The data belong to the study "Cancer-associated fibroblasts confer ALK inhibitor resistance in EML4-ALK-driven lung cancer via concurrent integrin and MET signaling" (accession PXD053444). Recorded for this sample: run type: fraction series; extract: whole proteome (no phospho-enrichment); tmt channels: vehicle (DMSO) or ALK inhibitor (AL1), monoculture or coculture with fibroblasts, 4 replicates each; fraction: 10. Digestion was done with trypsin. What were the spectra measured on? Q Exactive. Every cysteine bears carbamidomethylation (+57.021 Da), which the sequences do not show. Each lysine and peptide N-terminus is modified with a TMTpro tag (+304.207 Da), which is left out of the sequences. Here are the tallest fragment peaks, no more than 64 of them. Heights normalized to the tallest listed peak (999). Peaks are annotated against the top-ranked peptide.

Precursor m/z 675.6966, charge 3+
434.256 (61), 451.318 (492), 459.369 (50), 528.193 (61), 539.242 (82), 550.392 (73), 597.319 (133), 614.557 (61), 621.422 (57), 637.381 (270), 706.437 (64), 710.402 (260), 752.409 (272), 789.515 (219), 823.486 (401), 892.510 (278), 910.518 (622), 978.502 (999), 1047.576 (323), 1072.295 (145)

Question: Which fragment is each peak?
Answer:
m/z 434.256: b1
m/z 451.318: y1
m/z 528.193: int. PEDGE
m/z 597.319: b2
m/z 637.381: y3
m/z 710.402: b3
m/z 752.409: y4
m/z 823.486: b4
m/z 892.510: b5-H2O
m/z 910.518: b5
m/z 978.502: y6
m/z 1047.576: b6

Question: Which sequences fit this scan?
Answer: EYILSHPEDGEK [99%]

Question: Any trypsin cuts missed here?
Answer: None present.